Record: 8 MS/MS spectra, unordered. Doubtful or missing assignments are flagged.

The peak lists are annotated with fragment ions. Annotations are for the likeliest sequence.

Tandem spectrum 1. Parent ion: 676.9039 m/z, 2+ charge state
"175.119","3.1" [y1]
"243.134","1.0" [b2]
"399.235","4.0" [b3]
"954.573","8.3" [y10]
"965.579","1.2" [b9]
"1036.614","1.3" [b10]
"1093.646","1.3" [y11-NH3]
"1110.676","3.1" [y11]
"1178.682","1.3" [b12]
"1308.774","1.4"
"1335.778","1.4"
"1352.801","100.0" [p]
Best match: LERPGVTVIAAAR [90%]
Mods: none; Cleavages seen: 5 of 12

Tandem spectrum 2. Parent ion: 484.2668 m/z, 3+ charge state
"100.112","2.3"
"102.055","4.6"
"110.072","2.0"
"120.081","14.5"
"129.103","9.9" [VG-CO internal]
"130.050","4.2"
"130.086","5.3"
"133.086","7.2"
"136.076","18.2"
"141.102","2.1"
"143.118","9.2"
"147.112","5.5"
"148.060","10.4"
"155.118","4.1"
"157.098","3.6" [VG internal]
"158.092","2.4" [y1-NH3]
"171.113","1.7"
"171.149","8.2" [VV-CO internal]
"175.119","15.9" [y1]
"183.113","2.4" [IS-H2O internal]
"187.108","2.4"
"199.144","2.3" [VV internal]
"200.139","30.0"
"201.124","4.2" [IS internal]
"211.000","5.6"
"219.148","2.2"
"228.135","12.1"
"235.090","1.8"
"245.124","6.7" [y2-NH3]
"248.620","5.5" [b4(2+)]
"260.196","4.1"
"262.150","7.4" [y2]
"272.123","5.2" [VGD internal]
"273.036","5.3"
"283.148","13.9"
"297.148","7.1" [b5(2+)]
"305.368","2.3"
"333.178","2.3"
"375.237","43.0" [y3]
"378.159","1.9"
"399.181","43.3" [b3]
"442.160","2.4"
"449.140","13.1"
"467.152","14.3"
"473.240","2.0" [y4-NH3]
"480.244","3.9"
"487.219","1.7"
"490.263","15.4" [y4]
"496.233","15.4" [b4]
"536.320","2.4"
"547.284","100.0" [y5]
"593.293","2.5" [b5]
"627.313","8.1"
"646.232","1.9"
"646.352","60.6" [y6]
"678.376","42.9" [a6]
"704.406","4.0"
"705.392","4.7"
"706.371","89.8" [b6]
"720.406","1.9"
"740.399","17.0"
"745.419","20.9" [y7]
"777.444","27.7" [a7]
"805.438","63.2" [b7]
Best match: C[Pyro-carbamidomethyl]VRPPIVVGDISR [70%]

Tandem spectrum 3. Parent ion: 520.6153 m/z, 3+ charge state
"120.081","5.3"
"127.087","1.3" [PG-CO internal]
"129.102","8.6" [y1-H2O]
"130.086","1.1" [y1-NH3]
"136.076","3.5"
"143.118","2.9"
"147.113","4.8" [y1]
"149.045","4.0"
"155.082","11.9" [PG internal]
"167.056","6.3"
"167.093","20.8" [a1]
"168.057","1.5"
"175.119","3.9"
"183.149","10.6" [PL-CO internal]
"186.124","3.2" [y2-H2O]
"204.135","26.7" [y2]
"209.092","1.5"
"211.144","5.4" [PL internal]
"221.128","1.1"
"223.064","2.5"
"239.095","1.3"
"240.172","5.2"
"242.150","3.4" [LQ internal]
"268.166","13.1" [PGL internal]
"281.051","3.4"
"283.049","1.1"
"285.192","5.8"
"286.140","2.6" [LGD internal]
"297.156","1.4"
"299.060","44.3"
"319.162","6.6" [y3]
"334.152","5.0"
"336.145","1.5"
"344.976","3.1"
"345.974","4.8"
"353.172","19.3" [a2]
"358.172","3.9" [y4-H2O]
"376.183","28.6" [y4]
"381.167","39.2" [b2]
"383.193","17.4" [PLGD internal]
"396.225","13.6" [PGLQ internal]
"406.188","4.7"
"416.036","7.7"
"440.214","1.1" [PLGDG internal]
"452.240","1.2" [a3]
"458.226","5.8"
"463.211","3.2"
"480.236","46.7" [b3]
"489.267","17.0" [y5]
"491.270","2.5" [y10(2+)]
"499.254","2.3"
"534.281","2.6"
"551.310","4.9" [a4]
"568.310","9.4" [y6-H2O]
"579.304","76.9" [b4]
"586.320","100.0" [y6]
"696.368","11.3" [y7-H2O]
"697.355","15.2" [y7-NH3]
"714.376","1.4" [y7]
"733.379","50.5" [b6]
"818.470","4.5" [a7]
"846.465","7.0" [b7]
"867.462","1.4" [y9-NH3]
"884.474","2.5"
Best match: [Carbamidomethyl]-HWVVPGLQPLGDGK [65%] or H[Carbamidomethyl]WVVPGLQPLGDGK [10%]
Same sequence; the site is what is uncertain.

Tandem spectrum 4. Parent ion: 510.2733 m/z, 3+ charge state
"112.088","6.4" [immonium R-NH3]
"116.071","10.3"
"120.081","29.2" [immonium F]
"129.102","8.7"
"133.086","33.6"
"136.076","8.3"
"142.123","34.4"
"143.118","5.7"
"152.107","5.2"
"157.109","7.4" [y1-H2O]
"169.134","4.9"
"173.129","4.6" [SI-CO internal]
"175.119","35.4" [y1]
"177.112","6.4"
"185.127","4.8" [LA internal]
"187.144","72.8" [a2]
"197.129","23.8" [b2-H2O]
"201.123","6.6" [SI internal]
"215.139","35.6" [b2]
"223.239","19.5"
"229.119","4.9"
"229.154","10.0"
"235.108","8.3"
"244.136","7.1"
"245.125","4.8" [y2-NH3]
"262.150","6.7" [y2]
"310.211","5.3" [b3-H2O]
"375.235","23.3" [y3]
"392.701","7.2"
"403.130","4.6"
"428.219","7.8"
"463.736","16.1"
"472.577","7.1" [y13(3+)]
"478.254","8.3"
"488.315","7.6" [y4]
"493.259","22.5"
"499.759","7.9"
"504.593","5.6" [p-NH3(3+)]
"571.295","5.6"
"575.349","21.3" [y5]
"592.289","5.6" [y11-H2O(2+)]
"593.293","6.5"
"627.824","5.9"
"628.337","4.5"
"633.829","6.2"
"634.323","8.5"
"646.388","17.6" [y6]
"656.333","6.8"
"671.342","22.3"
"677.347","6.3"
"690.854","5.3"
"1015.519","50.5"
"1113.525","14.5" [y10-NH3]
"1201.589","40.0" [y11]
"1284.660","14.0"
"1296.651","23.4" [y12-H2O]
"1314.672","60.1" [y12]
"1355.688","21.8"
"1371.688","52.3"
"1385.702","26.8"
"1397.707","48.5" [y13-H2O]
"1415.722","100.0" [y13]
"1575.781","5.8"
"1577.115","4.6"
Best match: ITLADIFAASILSR, carrying a calcium ion in place of two protons (+37.947 Da) at an undetermined site [90%]
Organism: Verticillium dahliae

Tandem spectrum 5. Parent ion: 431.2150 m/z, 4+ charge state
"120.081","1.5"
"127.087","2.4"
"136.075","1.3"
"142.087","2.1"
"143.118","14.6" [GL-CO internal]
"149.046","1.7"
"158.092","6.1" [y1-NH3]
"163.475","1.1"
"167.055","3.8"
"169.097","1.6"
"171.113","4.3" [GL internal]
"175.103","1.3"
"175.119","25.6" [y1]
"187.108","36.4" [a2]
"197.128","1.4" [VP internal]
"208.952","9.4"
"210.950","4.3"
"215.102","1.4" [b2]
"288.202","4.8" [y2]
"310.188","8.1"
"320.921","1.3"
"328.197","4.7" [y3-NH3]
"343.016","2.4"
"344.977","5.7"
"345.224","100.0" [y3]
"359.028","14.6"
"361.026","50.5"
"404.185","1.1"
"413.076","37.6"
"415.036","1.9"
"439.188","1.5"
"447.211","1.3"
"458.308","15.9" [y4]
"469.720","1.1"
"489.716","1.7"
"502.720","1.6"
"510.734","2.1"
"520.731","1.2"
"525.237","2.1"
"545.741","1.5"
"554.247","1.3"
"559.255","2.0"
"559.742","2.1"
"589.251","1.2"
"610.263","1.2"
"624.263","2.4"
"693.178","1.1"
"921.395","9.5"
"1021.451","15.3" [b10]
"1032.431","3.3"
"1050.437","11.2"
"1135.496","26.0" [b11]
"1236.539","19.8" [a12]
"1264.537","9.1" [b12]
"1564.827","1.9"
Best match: DVPGLLGTTENELGIR with a calcium ion in place of two protons (+37.947 Da); the site is not settled [40%]

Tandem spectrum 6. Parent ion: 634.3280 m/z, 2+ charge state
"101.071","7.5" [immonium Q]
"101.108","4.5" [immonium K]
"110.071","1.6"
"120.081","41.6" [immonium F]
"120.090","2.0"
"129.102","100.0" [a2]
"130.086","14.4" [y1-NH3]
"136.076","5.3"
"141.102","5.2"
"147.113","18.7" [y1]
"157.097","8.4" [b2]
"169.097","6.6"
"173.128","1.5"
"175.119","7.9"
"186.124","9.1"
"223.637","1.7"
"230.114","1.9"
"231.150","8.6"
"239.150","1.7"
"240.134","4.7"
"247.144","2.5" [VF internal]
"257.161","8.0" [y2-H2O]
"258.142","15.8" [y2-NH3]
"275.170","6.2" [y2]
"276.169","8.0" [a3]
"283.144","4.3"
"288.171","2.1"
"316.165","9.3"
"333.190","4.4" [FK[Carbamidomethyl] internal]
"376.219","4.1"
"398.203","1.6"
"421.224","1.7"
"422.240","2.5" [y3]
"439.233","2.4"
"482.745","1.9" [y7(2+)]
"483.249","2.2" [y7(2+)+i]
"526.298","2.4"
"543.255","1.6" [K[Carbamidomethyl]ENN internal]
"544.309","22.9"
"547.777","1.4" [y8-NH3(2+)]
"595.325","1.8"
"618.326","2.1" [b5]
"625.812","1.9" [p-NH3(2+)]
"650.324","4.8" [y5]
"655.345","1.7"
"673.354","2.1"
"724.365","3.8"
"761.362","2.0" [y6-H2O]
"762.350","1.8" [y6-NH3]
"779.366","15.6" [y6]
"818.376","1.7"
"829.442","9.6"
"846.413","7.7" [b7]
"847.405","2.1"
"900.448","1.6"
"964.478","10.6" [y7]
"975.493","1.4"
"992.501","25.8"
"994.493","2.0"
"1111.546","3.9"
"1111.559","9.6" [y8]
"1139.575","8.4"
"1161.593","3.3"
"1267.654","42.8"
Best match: GVFK[Carbamidomethyl]ENNFQK [75%]

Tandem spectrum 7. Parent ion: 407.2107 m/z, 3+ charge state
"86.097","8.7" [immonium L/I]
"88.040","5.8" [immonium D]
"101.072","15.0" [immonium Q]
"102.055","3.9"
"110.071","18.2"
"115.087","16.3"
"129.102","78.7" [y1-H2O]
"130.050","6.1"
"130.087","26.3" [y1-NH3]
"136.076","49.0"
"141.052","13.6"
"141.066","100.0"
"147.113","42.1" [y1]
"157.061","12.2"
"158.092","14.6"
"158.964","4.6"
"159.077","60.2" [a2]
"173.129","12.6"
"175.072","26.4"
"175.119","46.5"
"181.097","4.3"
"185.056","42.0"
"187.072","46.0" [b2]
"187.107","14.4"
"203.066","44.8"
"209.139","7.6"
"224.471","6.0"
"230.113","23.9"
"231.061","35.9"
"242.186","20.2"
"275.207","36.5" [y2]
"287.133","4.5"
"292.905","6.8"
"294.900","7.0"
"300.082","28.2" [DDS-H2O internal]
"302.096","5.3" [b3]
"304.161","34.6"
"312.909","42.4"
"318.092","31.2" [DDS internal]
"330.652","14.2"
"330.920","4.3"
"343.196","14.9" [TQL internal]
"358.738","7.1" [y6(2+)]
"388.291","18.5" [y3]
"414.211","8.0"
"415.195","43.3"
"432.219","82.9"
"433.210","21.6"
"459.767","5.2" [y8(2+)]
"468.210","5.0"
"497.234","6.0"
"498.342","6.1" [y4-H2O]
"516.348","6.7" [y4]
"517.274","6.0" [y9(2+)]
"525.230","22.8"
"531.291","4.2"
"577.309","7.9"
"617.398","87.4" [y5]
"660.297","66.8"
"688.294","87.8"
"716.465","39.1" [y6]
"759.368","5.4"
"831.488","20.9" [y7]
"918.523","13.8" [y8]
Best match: ADDSDVTQLKK [99%]
Mods: none; Cleavages seen: 9 of 10; Organism: Verticillium dahliae

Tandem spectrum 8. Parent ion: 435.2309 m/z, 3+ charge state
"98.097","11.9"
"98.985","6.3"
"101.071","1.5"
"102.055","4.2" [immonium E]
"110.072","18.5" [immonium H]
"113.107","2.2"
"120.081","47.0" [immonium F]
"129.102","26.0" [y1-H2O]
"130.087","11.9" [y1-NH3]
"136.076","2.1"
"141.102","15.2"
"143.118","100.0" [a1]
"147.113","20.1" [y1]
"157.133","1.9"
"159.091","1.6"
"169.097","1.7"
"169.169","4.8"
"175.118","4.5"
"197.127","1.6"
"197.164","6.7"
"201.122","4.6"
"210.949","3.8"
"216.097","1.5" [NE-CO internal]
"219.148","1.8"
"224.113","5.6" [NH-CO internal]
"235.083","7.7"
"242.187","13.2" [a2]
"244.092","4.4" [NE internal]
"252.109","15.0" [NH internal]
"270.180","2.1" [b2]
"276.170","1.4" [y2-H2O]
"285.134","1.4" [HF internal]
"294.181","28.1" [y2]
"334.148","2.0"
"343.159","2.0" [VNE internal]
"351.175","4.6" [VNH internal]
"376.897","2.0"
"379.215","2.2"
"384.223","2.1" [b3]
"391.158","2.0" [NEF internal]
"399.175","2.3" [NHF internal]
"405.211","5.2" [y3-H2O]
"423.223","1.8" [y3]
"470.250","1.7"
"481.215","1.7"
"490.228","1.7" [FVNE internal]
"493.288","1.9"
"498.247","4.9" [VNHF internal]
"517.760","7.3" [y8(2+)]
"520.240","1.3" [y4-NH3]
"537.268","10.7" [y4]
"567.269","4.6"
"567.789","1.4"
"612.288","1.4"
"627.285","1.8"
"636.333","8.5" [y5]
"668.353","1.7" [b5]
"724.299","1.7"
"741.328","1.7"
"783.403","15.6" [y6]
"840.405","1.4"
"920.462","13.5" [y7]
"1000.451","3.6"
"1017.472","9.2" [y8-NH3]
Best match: [Carbamidomethyl]-LVNHFVNEFK [70%]

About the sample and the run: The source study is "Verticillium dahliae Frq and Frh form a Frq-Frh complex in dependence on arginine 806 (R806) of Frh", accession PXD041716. The sample comes from Verticillium dahliae JR2. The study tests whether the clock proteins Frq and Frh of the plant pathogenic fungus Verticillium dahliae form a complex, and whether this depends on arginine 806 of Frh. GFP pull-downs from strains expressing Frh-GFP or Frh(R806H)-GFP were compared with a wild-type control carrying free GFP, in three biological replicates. The digest was prepared with trypsin. Instrument for these spectra: Q Exactive HF. The peak lists were processed by MaxQuant, which moves fragments of known charge to their 1+ m/z.